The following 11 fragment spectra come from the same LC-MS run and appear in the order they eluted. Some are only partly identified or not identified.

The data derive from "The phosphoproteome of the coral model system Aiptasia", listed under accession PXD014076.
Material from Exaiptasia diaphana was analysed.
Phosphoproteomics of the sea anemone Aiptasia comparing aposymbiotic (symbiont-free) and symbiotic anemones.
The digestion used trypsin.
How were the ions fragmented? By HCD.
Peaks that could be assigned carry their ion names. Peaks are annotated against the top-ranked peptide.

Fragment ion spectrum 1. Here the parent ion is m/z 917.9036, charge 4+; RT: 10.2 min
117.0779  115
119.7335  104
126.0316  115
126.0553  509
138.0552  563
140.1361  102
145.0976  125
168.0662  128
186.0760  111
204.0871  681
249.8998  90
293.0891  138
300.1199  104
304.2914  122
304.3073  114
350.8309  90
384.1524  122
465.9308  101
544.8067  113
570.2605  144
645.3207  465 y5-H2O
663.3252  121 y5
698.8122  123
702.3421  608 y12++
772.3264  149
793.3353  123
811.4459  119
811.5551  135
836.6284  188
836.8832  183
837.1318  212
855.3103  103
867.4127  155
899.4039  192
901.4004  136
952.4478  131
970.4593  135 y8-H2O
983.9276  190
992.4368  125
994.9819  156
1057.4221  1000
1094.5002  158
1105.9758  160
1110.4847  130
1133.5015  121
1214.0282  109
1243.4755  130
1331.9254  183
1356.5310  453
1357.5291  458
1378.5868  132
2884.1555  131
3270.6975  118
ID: YSDSSTSINLSDTWSESSDSDSIQSPLDDRNMK with an M+1 precursor
Certainty: low, 55%
Other candidates: none of these - low, 45%

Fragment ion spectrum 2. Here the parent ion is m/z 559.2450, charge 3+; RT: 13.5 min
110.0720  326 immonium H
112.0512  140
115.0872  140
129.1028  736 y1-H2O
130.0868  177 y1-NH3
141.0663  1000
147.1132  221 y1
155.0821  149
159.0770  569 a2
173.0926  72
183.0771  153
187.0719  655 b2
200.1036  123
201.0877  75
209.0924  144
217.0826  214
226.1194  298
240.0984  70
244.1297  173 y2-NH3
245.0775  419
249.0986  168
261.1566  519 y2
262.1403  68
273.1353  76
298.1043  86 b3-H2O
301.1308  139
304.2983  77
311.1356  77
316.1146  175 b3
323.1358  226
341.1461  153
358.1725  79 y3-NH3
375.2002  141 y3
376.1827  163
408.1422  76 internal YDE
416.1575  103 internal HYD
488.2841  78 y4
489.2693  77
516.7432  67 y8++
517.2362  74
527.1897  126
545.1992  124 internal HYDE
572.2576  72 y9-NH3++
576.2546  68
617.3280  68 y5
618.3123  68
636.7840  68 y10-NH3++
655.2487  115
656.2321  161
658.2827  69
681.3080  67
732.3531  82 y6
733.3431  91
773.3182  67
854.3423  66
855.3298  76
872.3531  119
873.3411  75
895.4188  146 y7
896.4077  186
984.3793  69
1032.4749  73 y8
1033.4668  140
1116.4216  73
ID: ADEAQ[Deamidated]QHYDEINNK
Certainty: very low, 30%
Other candidates: ADEAQQHYDEIN[Deamidated]NK - very low, 30%; ADEAQQ[Deamidated]HYDEINNK - very low, 25%; ADEAQQHYDEINN[Deamidated]K - very low, 5%
Localization is not certain.

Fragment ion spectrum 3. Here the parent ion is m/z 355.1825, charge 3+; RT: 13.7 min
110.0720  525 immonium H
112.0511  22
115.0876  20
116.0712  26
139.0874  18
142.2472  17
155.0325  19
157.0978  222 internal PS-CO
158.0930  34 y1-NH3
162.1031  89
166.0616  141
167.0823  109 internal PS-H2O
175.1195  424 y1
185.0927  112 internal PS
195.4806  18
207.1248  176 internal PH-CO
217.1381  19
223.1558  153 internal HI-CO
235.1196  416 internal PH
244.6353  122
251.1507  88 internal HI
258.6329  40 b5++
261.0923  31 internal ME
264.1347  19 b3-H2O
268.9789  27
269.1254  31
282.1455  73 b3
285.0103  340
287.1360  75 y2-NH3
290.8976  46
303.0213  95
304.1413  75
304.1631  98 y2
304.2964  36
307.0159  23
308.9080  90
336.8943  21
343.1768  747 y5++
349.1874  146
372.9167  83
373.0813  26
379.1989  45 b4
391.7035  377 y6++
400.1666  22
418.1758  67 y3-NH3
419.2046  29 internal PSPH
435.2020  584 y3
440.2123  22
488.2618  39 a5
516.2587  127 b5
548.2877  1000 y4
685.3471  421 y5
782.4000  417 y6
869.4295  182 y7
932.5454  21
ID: PPSPHIMER
Certainty: high, 99%
PTMs: none
Molecular formula: C46H74N14O13S
Peptide ends: one end was not made by the enzyme

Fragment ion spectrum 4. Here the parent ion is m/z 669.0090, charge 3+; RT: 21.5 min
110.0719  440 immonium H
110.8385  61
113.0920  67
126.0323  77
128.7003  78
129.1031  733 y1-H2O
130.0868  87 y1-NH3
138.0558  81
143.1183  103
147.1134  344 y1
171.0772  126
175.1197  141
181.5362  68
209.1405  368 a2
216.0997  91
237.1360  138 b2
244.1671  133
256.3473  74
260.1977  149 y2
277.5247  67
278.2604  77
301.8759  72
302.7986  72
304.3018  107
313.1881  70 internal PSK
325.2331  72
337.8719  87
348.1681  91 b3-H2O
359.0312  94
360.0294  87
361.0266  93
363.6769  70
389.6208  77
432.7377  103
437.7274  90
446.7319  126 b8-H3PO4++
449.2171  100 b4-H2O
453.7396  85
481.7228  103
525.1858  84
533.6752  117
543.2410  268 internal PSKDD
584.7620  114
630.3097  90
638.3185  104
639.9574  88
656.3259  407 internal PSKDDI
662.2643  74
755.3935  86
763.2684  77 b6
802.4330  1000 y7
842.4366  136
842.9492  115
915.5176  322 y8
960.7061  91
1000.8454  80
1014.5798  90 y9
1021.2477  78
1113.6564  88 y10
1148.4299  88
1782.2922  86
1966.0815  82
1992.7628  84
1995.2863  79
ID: HVETS[Phospho]EKVVLPSKDDIK with an M+1 precursor
Certainty: low, 55%
Other candidates: HVET[Phospho]SEKVVLPSKDDIK with an M+1 precursor - low, 45%
Localization is not certain.

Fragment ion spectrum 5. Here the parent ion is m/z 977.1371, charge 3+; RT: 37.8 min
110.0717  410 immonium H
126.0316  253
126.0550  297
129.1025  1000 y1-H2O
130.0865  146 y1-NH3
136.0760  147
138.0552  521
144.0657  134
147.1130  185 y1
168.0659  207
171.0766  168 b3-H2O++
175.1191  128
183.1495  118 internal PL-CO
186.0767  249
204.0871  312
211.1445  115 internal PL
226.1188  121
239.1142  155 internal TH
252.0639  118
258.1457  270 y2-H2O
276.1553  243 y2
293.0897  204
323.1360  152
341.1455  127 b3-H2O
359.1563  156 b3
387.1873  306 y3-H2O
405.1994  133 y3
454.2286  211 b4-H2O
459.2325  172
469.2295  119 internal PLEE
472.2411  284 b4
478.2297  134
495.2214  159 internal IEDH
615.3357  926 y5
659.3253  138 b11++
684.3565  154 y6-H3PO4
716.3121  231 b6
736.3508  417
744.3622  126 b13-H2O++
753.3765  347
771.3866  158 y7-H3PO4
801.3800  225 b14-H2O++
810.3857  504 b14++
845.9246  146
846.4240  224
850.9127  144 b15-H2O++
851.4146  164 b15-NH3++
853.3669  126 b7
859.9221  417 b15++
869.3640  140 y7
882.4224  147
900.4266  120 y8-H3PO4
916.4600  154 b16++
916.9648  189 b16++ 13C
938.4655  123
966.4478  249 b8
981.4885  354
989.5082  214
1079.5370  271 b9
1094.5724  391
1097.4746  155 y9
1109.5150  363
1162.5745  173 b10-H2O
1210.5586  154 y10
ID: DDKIEDHIITHTSNVIVESS[Phospho]PLEEK with an M+1 precursor
Certainty: fairly high, 85%
Other candidates: DDKIEDHIITHTSNVIVES[Phospho]SPLEEK with an M+1 precursor - very low, 10%
Localization is not certain.
PTMs: phosphorylation on S20
Molecular formula: C122H199N32O49P

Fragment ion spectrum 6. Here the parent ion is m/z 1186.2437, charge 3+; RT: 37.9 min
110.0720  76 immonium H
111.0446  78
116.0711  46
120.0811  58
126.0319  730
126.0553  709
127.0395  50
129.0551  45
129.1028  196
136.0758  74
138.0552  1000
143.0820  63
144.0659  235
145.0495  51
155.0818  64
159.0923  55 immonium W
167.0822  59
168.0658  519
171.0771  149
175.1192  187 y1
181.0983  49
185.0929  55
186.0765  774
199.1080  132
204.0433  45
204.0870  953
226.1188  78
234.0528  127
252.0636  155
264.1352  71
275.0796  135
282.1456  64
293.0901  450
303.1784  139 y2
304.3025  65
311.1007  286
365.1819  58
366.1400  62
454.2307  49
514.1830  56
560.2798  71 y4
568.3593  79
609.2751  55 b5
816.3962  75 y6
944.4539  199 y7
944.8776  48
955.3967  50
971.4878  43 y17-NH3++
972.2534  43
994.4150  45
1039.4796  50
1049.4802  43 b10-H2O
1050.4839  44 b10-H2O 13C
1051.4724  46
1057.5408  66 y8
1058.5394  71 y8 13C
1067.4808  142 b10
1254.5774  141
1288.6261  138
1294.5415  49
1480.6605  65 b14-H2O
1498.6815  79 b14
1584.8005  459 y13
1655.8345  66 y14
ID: HQNQTSNGSLWGSTPTTTAPSLTEIQQQQEQR with an M+3 precursor
Certainty: fairly high, 90%
PTMs: none
Molecular formula: C147H233N47O56

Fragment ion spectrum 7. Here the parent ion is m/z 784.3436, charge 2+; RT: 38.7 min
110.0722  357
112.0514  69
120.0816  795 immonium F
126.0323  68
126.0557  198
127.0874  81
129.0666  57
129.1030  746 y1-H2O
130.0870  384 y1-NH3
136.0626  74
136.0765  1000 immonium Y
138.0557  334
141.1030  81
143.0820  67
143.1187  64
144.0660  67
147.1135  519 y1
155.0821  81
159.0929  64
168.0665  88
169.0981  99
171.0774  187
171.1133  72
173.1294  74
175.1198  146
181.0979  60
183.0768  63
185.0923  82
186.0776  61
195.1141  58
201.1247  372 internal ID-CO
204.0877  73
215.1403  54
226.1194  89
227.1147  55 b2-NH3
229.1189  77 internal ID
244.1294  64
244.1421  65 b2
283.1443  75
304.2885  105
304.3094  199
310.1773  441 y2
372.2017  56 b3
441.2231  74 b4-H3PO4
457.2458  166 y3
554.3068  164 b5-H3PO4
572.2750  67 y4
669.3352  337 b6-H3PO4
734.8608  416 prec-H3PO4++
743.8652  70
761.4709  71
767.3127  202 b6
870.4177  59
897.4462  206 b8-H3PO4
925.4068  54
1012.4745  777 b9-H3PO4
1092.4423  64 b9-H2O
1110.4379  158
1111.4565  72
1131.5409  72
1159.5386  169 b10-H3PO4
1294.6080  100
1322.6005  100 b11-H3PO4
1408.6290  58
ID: SRQS[Phospho]IDLDDFYK with an M+1 precursor
Certainty: high, 99%
PTMs: phosphorylation on S4
Molecular formula: C65H100N17O26P

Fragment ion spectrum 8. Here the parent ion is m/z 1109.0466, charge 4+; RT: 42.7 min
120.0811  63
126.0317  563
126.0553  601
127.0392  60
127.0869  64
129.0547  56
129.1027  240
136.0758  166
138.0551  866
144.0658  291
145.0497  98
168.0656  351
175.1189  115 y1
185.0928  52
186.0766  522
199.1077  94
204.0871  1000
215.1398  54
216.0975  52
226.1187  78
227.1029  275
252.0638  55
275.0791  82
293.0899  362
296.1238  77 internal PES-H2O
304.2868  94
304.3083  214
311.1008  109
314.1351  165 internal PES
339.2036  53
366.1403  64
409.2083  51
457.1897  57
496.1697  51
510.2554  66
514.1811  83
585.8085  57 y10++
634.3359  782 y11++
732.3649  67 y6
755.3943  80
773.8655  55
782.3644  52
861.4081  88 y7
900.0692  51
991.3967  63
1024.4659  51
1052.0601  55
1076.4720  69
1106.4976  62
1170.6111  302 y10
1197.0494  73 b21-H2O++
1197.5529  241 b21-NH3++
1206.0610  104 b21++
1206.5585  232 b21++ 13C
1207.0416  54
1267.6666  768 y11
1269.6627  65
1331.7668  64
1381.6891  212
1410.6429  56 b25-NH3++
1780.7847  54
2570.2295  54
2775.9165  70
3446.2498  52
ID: DSNQLQTHTIENKQENNESSIPESLTLNPPVIETNNIDR with an M+1 precursor
Certainty: very low, 20%
Other candidates: DSN[Deamidated]QLQTHTIENKQENNESSIPESLTLNPPVIETNNIDR - very low, 10%; DSNQLQTHTIEN[Deamidated]KQENNESSIPESLTLNPPVIETNNIDR - very low, 5%; DSNQLQTHTIENKQEN[Deamidated]NESSIPESLTLNPPVIETNNIDR - very low, 5%; none of these - low, 60%
Either deamidation, or the instrument picked a heavier isotope.

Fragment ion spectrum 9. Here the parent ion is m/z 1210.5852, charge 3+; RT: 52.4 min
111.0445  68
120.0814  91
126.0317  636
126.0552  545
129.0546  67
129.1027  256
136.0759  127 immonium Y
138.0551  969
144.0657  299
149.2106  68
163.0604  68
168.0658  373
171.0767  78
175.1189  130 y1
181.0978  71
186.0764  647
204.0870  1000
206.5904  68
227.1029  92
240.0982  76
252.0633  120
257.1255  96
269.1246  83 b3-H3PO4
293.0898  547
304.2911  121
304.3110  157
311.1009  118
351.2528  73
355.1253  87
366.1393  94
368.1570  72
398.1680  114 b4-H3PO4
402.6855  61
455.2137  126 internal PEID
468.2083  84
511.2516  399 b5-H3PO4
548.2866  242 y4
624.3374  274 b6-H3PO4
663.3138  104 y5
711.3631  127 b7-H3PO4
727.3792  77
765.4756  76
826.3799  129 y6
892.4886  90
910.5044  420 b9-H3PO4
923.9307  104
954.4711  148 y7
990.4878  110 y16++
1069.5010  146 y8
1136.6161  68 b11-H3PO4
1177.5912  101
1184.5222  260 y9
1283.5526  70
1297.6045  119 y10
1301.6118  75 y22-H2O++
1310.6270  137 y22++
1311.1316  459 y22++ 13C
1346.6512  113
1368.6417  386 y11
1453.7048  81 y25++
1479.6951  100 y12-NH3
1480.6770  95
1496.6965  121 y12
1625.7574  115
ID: AS[Phospho]QELLSKAPEIDSVVQQQQALDDKYDELMR with an M+2 precursor
Certainty: fairly high, 95%
PTMs: phosphorylation on S2
Molecular formula: C151H248N41O58PS

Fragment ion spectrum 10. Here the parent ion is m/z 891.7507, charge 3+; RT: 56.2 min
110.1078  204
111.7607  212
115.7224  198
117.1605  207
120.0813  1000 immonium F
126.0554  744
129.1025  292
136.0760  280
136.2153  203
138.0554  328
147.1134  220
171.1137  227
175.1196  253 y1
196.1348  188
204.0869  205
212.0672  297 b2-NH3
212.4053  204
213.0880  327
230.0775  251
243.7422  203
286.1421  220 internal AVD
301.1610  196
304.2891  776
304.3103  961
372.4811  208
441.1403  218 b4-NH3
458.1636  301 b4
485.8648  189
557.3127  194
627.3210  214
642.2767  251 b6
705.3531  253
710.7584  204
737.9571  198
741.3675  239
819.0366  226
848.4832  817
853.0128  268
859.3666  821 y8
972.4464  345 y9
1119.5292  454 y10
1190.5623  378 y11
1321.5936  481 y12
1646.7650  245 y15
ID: NNNDIAVAVDPDIMAFISGSSHNDR with an M+1 precursor
Certainty: fairly high, 90%
PTMs: none
Molecular formula: C111H174N34O41S

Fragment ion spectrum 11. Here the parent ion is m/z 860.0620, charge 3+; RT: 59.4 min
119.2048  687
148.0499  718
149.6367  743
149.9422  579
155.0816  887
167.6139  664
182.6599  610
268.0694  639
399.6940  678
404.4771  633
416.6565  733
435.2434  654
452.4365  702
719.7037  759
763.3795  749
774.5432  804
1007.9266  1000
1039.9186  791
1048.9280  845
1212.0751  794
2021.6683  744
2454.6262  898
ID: unidentified